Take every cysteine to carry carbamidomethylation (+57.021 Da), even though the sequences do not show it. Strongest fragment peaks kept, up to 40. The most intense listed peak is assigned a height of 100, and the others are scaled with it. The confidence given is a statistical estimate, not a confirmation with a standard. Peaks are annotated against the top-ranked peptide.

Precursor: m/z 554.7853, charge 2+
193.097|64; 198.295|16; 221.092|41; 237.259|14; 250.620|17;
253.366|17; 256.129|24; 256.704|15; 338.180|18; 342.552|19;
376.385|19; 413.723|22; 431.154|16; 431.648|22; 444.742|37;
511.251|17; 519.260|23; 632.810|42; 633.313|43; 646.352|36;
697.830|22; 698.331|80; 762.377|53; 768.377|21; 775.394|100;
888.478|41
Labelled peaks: a2 = 193.10, b2 = 221.09, y7++ = 444.74, y5 = 646.35, y6 = 775.39, y7 = 888.48
Match: GYLEDEVKR
How sure: 0.90
Also possible: n/a
Elemental formula: C48H77N13O17
Precursor mass error: +0.0 ppm
Backbone bonds with an ion: 3 of 8
From protein: Adenylate kinase (ADK1, G0RY15)
Residues the ladder does not order: G1-Y2, D5-R9

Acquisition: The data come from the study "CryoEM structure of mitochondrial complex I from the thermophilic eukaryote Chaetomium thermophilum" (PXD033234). Taxon: Thermochaetoides thermophila. The digest was prepared with trypsin. For these measurements the instrument was Orbitrap Fusion Lumos and fragmentation was done by HCD.